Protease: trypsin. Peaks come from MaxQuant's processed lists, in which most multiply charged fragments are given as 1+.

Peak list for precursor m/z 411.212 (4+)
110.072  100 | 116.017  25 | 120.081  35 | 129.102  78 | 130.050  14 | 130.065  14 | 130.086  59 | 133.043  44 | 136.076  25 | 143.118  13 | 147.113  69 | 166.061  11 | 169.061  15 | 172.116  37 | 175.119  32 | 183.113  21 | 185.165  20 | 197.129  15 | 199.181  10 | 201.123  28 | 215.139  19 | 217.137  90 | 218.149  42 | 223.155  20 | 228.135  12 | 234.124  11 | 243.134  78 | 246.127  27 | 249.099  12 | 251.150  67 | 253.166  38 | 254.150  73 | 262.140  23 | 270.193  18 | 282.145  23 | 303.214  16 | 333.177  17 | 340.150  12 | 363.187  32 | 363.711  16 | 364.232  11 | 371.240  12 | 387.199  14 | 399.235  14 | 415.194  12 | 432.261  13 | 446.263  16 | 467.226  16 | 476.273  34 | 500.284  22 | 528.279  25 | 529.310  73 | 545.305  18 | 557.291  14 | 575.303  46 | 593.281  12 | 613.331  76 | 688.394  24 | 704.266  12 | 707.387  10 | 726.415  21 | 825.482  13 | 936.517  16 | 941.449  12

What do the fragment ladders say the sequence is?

The precursor is at m/z 411.212, its charge is 4+, and its neutral mass is 1640.819 Da.

The y ladder begins at 19.018 (water plus a proton) and is read from the C-terminus:
y1 147.113: +128.095 = K
y2 262.140: +115.027 = D
y3 363.187: +101.047 = T
y4 476.273: +113.086 = L/I
y5 613.331: +137.058 = H
y6 726.415: +113.084 = L/I
y7 825.482: +99.067 = V
Last y ion to whole peptide (MH+): 816.34 = an unread stretch

The b series is read from the N-terminus and starts from a proton (1.007):
b2 270.193: +269.186 = possibly L/I + R (order not shown)
b3 399.235: +129.042 = E
b4 528.279: +129.044 = E

From b 528.279, y 825.482 and the neutral mass: 289.07 = possibly C(+57.02) + E (order not shown)

Partial sequence: [gap 269.186]EE[gap 289.07]VLHLTDK. Mass does not tell L from I, so L stands for either.

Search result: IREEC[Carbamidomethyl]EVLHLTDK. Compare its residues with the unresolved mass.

269.186 = IR (calculated 269.185)
289.07 = C[Carbamidomethyl]E (calculated 289.073)
Total: 1640.819 Da calculated, 1640.819 Da from the precursor.

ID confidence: 0.99
Marked peaks:
mz,ion
110.072,imm H
129.102,y1-H2O
130.086,y1-NH3
133.043,imm C(cam)
147.113,y1
253.166,b2-NH3
262.140,y2
270.193,b2
363.187,y3
363.711,y6++
364.232,int. LHL
371.240,a3
399.235,b3
415.194,int. REE
467.226,int. HLTD
476.273,y4
500.284,a4
528.279,b4
613.331,y5
726.415,y6
825.482,y7
936.517,y8-H2O